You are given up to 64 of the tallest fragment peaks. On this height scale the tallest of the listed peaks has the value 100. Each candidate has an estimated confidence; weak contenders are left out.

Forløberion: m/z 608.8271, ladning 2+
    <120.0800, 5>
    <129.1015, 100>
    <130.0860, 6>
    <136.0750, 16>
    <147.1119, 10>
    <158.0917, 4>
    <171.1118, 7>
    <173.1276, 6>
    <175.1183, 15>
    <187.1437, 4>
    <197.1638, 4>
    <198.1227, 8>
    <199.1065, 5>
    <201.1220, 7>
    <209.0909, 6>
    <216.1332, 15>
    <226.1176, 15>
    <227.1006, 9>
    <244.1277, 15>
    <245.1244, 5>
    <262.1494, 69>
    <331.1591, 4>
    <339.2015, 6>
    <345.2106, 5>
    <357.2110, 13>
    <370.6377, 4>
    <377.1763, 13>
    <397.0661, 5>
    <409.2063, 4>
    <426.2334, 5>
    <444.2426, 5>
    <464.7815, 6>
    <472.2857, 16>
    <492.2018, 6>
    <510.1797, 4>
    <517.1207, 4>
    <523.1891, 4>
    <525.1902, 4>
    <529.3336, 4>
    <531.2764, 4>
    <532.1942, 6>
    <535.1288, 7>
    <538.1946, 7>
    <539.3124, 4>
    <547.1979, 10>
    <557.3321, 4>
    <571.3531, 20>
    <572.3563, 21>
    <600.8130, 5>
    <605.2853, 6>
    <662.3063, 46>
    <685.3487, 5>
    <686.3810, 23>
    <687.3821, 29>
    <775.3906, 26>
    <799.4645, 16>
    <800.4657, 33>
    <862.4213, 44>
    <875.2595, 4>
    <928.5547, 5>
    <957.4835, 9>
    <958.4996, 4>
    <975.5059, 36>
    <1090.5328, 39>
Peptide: DSSKIDVPLSR
Estimated probability: 0.99
Molecular formula: C51H89N15O19
Intensity explained: 22%
Cleavages seen: 6 of 10
Observed mass: 1215.640 Da
Fragment assignments:
    <120.0800, 5> (?)
    <129.1015, 100> (?)
    <130.0860, 6> (?)
    <136.0750, 16> (?)
    <147.1119, 10> (?)
    <158.0917, 4> (y1-NH3)
    <171.1118, 7> (?)
    <173.1276, 6> (?)
    <175.1183, 15> (y1)
    <187.1437, 4> (?)
    <197.1638, 4> (?)
    <198.1227, 8> (?)
    <199.1065, 5> (?)
    <201.1220, 7> (?)
    <209.0909, 6> (?)
    <216.1332, 15> (?)
    <226.1176, 15> (?)
    <227.1006, 9> (?)
    <244.1277, 15> (?)
    <245.1244, 5> (y2-NH3)
    <262.1494, 69> (y2)
    <331.1591, 4> (?)
    <339.2015, 6> (?)
    <345.2106, 5> (?)
    <357.2110, 13> (int(KID))
    <370.6377, 4> (?)
    <377.1763, 13> (?)
    <397.0661, 5> (?)
    <409.2063, 4> (?)
    <426.2334, 5> (?)
    <444.2426, 5> (int(SKID))
    <464.7815, 6> (?)
    <472.2857, 16> (y4)
    <492.2018, 6> (?)
    <510.1797, 4> (?)
    <517.1207, 4> (?)
    <523.1891, 4> (?)
    <525.1902, 4> (?)
    <529.3336, 4> (?)
    <531.2764, 4> (b5)
    <532.1942, 6> (?)
    <535.1288, 7> (?)
    <538.1946, 7> (?)
    <539.3124, 4> (?)
    <547.1979, 10> (?)
    <557.3321, 4> (?)
    <571.3531, 20> (y5)
    <572.3563, 21> (?)
    <600.8130, 5> (?)
    <605.2853, 6> (?)
    <662.3063, 46> (?)
    <685.3487, 5> (?)
    <686.3810, 23> (y6)
    <687.3821, 29> (?)
    <775.3906, 26> (?)
    <799.4645, 16> (y7)
    <800.4657, 33> (?)
    <862.4213, 44> (?)
    <875.2595, 4> (?)
    <928.5547, 5> (?)
    <957.4835, 9> (?)
    <958.4996, 4> (?)
    <975.5059, 36> (?)
    <1090.5328, 39> (?)

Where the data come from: The proteins had been digested by trypsin. Which instrument and fragmentation? Orbitrap Exploris 480 and HCD.